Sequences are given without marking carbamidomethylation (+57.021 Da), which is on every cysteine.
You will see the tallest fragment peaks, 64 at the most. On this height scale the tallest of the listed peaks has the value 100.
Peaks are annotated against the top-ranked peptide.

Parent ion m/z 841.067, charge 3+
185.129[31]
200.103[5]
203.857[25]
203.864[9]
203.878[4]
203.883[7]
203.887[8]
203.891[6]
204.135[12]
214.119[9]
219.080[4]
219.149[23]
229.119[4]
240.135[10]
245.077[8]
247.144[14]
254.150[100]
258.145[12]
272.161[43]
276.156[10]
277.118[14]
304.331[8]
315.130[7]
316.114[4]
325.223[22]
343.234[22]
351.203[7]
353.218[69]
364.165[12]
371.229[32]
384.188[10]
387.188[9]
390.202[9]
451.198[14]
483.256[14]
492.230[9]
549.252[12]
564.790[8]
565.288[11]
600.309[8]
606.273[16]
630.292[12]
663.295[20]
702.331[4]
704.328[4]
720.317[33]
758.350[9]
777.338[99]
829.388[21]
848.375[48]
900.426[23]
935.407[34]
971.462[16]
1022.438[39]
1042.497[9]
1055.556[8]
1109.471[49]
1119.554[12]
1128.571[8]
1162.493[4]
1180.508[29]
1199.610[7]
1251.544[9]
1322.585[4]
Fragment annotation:
185.129: b2
200.103: internal AGA
214.119: internal AAA
219.080: internal M[Oxidation]A
254.150: b3-H2O
258.145: y2-H2O
272.161: b3
276.156: y2
343.234: a4
353.218: b4-H2O
371.229: b4
384.188: internal PTGGA
387.188: y3-H2O
483.256: internal PTGGAV
492.230: y4
549.252: y5
606.273: y6
663.295: y7
720.317: y8
777.338: y9
848.375: y10
935.407: y11
1022.438: y12
1109.471: y13
1128.571: b13
1162.493: y14-H2O
1180.508: y14
1199.610: b14
1251.544: y15
1322.585: y16
Match: LASVPTGGAVM[Oxidation]AGAAAASSSAGGGGGSEEK [firm]
Mods: oxidation on M11; Monoisotopic mass: 2520.1762 Da

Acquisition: Peptides were generated by digestion with trypsin. Mass spectrometer: Q Exactive.